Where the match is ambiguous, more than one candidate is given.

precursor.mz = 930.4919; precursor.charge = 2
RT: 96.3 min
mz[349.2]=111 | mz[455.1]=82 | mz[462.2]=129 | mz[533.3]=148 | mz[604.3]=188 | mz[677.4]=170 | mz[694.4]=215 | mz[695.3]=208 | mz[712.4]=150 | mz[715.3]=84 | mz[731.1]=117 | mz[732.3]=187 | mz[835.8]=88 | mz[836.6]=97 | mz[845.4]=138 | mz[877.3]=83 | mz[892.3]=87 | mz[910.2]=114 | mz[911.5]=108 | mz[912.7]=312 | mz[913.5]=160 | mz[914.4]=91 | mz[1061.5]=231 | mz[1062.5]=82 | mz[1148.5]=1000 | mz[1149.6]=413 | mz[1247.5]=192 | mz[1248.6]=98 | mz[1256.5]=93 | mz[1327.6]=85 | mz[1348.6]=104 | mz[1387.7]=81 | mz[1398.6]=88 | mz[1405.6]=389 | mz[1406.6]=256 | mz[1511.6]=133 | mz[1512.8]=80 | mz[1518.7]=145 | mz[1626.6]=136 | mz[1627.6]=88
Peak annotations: 349.2 (y_3), 455.1 (b_4), 462.2 (y_4), 533.3 (y_5), 604.3 (y_6), 694.4 (b_7-H2O), 712.4 (b_7), 715.3 (y_7-NH3), 732.3 (y_7), 845.4 (y_8), 910.2 (b_9-H2O), 1061.5 (y_10), 1062.5 (y_10 iso1), 1148.5 (y_11), 1149.6 (y_11 iso1), 1247.5 (y_12), 1248.6 (y_12 iso1), 1256.5 (b_12), 1327.6 (b_13), 1348.6 (y_13), 1387.7 (y_14-H2O), 1398.6 (b_14), 1405.6 (y_14), 1406.6 (y_14 iso1), 1511.6 (b_15), 1512.8 (b_15 iso1), 1518.7 (y_15), 1626.6 (b_16), 1627.6 (b_16 iso1)
Shortlist:
- VNQIGTVSESIQAALDSK | 0.99
Elemental formula: C78H134N22O30; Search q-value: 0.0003; Protein match: phosphopyruvate hydratase (KIW84_010695, A0A9D4YKS0); Observed mass: 1858.969 Da; Order not shown by the fragments: V1-Q3, E9-S10, S17-K18

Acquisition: Sample species: Lathyrus oleraceus. Experimental condition: strain: k-3358 (low responsive); material: root; treatment: non-inoculated control; time: 4 weeks growth; medium: non-sterile soil. Proteins were cut into peptides with trypsin. Instrument: LTQ Orbitrap (fragmentation by CID). Low-resolution MS/MS; allow 0.5 m/z on fragment masses.